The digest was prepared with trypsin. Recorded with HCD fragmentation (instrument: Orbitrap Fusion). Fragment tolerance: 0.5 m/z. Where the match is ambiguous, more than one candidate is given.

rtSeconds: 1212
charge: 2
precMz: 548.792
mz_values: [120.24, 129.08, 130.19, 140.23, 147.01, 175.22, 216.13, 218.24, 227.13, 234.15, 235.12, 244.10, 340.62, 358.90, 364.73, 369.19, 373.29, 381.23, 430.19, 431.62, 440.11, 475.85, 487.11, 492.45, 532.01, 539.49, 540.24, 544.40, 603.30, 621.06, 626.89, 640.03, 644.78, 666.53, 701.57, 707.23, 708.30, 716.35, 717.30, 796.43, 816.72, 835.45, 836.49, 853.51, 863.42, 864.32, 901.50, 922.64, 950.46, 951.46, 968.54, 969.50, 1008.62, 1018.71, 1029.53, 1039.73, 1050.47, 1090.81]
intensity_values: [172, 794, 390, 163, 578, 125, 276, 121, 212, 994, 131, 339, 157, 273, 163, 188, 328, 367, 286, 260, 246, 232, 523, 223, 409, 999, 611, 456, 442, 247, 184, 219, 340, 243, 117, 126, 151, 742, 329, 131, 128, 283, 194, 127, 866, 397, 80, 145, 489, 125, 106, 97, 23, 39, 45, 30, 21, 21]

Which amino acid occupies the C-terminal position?
Lysine, i.e. K.

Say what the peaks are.
m/z 129.08: y1-H2O
m/z 147.01: y1
m/z 216.13: a2 or y2-H2O
m/z 227.13: b2-NH3
m/z 234.15: y2
m/z 244.10: b2
m/z 358.90: b7 2+
m/z 381.23: y3
m/z 475.85: b9 2+
m/z 539.49: precursor-H2O 2+
m/z 603.30: b6
m/z 716.35: b7
m/z 717.30: b7 isotope
m/z 796.43: y7
m/z 835.45: y8-H2O or a8
m/z 853.51: y8
m/z 863.42: b8
m/z 864.32: b8 isotope
m/z 950.46: b9
m/z 951.46: b9 isotope

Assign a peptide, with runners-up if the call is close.
SRGSTNLFSK
ID confidence: high, 99%

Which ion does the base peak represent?
m/z 539.49 is precursor-H2O 2+: the whole peptide after loss of water.

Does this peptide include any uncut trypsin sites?
1 left uncut: after R2.

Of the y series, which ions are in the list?
y1, y2, y3, y7 and y8.

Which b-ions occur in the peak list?
b2, b6, b7, b8 and b9.